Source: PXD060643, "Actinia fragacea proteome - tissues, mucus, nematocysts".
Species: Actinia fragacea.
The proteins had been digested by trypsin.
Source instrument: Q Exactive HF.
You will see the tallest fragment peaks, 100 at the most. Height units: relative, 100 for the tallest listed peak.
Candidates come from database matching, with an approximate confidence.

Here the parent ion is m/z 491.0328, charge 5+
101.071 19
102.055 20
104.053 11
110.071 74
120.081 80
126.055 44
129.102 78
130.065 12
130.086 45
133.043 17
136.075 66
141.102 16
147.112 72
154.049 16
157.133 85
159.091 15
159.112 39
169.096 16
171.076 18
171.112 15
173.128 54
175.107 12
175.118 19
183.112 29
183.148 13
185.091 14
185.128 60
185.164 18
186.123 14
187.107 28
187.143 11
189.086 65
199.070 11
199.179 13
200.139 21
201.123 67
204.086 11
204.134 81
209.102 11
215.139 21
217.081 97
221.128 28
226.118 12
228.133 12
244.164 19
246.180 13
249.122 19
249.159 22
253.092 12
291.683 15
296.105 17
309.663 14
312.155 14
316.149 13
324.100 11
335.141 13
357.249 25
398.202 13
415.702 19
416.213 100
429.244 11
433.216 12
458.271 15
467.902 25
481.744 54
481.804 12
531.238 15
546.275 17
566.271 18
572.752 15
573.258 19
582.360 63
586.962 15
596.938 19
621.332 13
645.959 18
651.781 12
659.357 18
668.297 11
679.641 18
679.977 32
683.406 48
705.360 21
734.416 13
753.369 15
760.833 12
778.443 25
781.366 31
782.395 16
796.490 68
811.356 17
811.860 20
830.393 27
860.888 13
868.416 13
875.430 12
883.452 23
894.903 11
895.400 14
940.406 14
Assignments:
y_1 147.112
y_2 204.134
y_4 416.213
y_5 531.238
y_6 668.297
y_9 940.406
y_11++ 572.752
y_16+++ 573.258
y_17++ 894.903
y_17+++ 596.938
y_18+++ 645.959
y_19+++ 679.641
b_2 187.107
b_3 316.149
y_1-H2O 129.102
y_1-NH3 130.086
y_2-H2O 186.123
y_4-H2O 398.202
b_2-H2O 169.096
a_2 159.112
immonium Q 101.071
immonium E 102.055
immonium H 110.071
immonium F 120.081
y_19+++ isotope 679.977
y_17++ isotope 895.400
Ranked matches:
1. VSEVTFAHELGHGFGSQHDPDGK	firm, 99%
Modified residues: none; Precursor mass error: +1.0 ppm; Observed mass: 2450.128 Da